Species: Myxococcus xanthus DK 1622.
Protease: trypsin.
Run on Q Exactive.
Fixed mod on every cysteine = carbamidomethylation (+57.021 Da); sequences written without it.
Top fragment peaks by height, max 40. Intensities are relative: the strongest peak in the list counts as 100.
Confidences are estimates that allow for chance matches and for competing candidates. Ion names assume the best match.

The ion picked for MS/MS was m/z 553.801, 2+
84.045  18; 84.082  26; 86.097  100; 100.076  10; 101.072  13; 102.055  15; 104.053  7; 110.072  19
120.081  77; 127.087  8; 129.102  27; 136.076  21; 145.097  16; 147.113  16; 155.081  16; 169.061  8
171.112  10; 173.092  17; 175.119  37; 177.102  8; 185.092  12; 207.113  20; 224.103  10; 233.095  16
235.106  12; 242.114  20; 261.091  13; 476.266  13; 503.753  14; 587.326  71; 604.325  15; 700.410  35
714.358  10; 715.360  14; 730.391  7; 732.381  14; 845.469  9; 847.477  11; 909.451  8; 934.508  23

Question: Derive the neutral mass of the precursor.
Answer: The calculation (m/z − 1.00728) × 2 returns 1105.587 Da.

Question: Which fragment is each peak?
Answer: 84.045: imm Q-NH3, 86.097: imm L/I, 101.072: imm Q, 120.081: imm F, 145.097: a2, 155.081: b2-H2O, 171.112: int. LG, 173.092: b2, 175.119: y1, 207.113: int. SF-CO, 235.106: int. SF, 242.114: b3-H2O, 587.326: y5, 700.410: y6, 847.477: y7, 934.508: y8

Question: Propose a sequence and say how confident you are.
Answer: ATSFLGQQVR
Est. probability: 99%

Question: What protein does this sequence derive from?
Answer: Aspartokinase (MXAN_3466, Q1D6R0), residues 92 to 101.

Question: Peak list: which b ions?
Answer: b2.